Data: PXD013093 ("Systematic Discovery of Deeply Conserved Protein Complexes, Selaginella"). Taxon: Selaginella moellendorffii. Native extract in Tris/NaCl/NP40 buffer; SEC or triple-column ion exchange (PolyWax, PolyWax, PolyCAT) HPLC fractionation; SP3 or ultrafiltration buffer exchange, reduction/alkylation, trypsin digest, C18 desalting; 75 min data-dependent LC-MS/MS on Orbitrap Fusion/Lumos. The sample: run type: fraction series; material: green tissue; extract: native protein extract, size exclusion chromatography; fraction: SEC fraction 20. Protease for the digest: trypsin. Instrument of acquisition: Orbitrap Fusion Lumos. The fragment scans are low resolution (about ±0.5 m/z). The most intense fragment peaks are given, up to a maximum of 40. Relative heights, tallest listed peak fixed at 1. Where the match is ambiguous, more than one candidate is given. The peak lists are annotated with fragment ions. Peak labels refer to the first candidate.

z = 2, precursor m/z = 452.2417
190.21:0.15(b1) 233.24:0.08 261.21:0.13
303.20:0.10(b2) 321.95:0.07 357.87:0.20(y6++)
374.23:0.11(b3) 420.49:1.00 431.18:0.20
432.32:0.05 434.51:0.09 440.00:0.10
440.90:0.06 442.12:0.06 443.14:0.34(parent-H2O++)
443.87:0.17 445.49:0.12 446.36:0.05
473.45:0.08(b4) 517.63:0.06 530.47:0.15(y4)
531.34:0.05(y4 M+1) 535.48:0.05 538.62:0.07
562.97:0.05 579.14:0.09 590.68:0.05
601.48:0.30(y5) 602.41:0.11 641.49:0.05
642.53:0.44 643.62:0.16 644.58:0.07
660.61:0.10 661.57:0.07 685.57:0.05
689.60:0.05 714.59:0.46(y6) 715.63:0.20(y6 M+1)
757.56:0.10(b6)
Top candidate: [Acetyl]-M[Oxidation]LAVFHK
Certainty: confident
Could also be: -
PTMs: acetylation on the N-terminus and oxidation on M1 | Backbone bonds with an ion: 5 of 6 | Precursor neutral mass: 902.469 Da | Stretches of unproven order: F5-H6